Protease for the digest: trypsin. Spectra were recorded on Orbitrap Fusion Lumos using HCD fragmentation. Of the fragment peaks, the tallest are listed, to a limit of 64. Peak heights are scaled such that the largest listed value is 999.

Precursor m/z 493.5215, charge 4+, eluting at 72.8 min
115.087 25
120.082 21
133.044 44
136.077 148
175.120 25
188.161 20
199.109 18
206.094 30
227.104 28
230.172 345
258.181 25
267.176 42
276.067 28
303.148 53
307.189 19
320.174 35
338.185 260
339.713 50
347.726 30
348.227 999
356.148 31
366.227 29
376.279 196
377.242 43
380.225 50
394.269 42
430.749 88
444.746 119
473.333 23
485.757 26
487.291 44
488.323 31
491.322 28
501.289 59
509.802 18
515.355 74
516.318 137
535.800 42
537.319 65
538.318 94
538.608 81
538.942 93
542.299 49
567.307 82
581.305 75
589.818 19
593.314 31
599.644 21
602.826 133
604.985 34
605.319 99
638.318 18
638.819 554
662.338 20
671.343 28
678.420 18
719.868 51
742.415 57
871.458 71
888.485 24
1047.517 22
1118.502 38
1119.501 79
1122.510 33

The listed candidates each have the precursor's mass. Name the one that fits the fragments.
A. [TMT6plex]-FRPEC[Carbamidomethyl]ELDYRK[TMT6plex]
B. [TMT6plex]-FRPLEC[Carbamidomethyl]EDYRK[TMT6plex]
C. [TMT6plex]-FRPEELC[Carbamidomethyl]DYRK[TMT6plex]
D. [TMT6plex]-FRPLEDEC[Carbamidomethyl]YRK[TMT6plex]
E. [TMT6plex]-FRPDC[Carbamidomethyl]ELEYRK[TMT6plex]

C, i.e. [TMT6plex]-FRPEELC[Carbamidomethyl]DYRK[TMT6plex]. Per candidate, the matched b and y ions number 9 for A, 8 for B, 14 for C, 7 for D and 7 for E.

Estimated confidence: 99%
Identified fragments:
| m/z | ion |
|---|---|
| 120.082 | F immonium |
| 133.044 | C(cam) immonium |
| 136.077 | Y immonium |
| 199.109 | int. PE-CO |
| 227.104 | int. PE |
| 230.172 | whole tag |
| 258.181 | y2-NH3++ |
| 267.176 | b2++ |
| 276.067 | int. C[Carbamidomethyl]D |
| 307.189 | b3-NH3++ |
| 320.174 | int. YR |
| 339.713 | y3-NH3++ |
| 348.227 | y3++ |
| 356.148 | int. PEE |
| 376.279 | y1+ |
| 377.242 | b1+ |
| 380.225 | b4++ |
| 444.746 | b5++ |
| 485.757 | y5++ |
| 501.289 | b6++ |
| 515.355 | y2-NH3+ |
| 516.318 | b2-NH3+ |
| 542.299 | y6++ |
| 581.305 | b7++ |
| 638.819 | b8++ |
| 662.338 | y8-H2O++ |
| 671.343 | y8++ |
| 678.420 | y3-NH3+ |
| 719.868 | y9++ |
| 742.415 | b4-NH3+ |
| 871.458 | b5-NH3+ |
| 888.485 | b5+ |